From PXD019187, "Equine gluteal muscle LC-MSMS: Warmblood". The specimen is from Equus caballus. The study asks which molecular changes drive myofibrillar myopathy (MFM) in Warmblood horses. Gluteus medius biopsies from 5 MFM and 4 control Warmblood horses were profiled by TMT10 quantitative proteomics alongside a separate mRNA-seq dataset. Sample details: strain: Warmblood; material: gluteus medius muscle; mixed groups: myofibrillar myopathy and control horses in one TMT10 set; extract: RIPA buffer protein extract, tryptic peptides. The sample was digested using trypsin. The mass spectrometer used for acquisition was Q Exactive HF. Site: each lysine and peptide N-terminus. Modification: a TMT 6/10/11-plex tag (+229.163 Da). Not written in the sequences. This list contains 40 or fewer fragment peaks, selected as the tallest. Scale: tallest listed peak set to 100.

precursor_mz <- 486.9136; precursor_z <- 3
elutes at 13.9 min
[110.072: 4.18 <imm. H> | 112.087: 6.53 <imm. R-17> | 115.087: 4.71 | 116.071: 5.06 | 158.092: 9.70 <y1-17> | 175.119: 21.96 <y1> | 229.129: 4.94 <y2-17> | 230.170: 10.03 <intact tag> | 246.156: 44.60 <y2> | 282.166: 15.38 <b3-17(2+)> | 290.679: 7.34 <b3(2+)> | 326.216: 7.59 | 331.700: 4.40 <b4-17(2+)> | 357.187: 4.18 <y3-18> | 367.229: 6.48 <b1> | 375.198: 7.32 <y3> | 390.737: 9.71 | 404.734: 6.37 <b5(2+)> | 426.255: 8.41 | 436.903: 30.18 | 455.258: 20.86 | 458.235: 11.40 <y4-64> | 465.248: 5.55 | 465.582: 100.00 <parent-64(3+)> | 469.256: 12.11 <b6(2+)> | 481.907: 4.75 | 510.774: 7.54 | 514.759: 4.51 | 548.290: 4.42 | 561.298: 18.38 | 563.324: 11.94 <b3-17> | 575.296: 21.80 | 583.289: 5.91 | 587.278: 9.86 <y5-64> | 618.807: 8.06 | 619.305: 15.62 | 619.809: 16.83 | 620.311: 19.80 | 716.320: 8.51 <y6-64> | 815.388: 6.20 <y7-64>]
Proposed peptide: HGRVEEM(ox)EAR [0.99]
Modified residues: oxidation on M7 | Formula: C56[13C]4H100N19[15N]O20S | Calculated monoisotopic mass: 1457.7248 Da | Error: -4.0 ppm | Intensity explained: 59% | Bonds covered: 7 of 9 | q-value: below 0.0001 | From protein: 5'-AMP-activated protein kinase catalytic subunit alpha-2 (PRKAA2, A0A9L0RF40) | Position in protein: 137-146 | Taxon: Equus caballus | Measured neutral mass: 1457.719 Da